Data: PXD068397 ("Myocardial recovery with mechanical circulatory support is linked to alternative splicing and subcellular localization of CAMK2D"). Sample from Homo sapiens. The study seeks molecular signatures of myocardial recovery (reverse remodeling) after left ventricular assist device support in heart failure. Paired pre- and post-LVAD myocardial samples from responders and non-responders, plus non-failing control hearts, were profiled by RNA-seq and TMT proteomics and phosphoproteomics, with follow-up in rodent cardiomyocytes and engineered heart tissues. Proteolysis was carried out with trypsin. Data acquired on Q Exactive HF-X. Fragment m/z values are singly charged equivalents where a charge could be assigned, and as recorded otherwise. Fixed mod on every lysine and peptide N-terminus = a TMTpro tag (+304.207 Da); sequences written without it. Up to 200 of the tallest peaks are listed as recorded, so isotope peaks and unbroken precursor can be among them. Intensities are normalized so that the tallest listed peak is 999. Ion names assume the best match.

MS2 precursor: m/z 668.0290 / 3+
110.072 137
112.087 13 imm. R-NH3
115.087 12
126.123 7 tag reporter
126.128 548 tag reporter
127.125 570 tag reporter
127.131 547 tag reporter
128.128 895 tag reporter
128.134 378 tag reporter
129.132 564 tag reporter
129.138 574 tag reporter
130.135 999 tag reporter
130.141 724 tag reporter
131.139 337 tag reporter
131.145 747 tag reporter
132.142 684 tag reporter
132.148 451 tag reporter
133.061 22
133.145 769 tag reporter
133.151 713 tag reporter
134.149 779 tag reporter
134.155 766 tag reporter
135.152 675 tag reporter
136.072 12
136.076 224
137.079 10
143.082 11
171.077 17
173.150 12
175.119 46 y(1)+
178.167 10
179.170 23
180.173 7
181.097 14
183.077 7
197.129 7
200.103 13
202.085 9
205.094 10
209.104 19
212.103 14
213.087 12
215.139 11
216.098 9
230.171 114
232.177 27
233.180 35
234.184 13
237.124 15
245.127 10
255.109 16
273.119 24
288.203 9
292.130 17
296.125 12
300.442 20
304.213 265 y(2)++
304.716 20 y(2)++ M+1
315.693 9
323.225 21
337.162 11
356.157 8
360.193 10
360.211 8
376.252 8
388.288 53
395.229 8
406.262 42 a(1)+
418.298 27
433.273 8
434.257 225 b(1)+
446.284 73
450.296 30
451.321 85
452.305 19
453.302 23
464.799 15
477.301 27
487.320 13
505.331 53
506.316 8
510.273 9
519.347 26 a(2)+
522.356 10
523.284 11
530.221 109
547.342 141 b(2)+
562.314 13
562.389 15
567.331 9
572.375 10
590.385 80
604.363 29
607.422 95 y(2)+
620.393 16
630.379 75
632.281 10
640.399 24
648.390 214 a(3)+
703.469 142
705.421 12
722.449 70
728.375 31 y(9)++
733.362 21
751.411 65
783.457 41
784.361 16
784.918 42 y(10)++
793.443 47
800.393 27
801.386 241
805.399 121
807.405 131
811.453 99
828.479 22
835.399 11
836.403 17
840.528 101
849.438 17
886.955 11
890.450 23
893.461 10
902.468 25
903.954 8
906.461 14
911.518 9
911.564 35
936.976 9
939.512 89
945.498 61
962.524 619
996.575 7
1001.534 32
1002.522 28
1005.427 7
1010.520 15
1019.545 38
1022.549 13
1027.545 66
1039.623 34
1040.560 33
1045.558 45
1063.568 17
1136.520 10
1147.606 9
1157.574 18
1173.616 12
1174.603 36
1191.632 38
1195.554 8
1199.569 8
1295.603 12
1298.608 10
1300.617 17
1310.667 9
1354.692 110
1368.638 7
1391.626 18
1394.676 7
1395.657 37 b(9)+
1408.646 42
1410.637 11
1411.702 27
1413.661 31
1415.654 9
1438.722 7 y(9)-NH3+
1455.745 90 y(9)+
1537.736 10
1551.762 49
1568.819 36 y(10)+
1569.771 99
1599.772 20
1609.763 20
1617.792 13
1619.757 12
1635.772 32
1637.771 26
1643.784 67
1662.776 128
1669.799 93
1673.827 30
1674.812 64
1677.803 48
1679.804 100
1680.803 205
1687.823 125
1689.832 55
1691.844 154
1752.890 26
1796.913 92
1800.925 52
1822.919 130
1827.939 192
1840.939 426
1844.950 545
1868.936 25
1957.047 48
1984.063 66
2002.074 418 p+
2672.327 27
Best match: EIEM[Oxidation]INESEKR (prob. 70%)